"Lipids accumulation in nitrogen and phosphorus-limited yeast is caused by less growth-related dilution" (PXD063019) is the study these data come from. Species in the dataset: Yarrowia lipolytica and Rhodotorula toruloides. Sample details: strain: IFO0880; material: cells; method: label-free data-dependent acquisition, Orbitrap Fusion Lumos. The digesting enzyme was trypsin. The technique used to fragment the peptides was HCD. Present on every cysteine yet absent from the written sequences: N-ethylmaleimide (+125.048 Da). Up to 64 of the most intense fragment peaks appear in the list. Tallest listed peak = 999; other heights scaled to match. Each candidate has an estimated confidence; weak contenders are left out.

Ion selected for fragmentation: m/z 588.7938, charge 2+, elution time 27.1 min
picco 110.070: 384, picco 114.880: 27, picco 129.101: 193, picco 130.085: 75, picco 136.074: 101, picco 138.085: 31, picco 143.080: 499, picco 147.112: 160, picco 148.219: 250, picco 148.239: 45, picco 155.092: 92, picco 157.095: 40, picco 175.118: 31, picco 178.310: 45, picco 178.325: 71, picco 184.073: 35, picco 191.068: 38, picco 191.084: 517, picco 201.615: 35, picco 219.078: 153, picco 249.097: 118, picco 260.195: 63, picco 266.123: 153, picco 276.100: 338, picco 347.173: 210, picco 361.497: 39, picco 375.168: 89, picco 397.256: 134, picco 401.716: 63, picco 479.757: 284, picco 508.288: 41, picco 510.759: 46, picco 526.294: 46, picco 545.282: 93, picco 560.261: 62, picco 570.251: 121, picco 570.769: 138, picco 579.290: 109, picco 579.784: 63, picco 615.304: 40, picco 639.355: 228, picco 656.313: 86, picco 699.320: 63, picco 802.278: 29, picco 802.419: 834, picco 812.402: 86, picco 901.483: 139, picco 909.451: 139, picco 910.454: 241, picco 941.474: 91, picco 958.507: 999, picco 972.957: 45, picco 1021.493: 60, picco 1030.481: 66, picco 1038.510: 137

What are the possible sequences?
SMGVYNQHLK 0.99

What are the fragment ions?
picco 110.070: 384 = Imm-H, picco 114.880: 27 = n/a, picco 129.101: 193 = y1-H2O, picco 130.085: 75 = y1-NH3, picco 136.074: 101 = Imm-Y, picco 138.085: 31 = n/a, picco 143.080: 499 = n/a, picco 147.112: 160 = y1, picco 148.219: 250 = n/a, picco 148.239: 45 = n/a, picco 155.092: 92 = n/a, picco 157.095: 40 = int. GV, picco 175.118: 31 = n/a, picco 178.310: 45 = n/a, picco 178.325: 71 = n/a, picco 184.073: 35 = n/a, picco 191.068: 38 = n/a, picco 191.084: 517 = a2, picco 201.615: 35 = n/a, picco 219.078: 153 = b2, picco 249.097: 118 = n/a, picco 260.195: 63 = y2, picco 266.123: 153 = int. QH, picco 276.100: 338 = b3, picco 347.173: 210 = a4, picco 361.497: 39 = n/a, picco 375.168: 89 = b4, picco 397.256: 134 = y3, picco 401.716: 63 = y6++, picco 479.757: 284 = y8++, picco 508.288: 41 = y4-NH3, picco 510.759: 46 = n/a, picco 526.294: 46 = n/a, picco 545.282: 93 = y9++, picco 560.261: 62 = n/a, picco 570.251: 121 = n/a, picco 570.769: 138 = n/a, picco 579.290: 109 = n/a, picco 579.784: 63 = precursor-H2O++, picco 615.304: 40 = n/a, picco 639.355: 228 = y5, picco 656.313: 86 = n/a, picco 699.320: 63 = n/a, picco 802.278: 29 = n/a, picco 802.419: 834 = y6, picco 812.402: 86 = n/a, picco 901.483: 139 = y7, picco 909.451: 139 = n/a, picco 910.454: 241 = n/a, picco 941.474: 91 = y8-NH3, picco 958.507: 999 = y8, picco 972.957: 45 = n/a, picco 1021.493: 60 = n/a, picco 1030.481: 66 = b9, picco 1038.510: 137 = n/a

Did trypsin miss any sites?
None present.

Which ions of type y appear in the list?
y1, y2, y3, y5, y6, y7, y8 and y9.

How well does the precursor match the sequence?
Against the calculated m/z of 588.7951, the error is -2.3 ppm.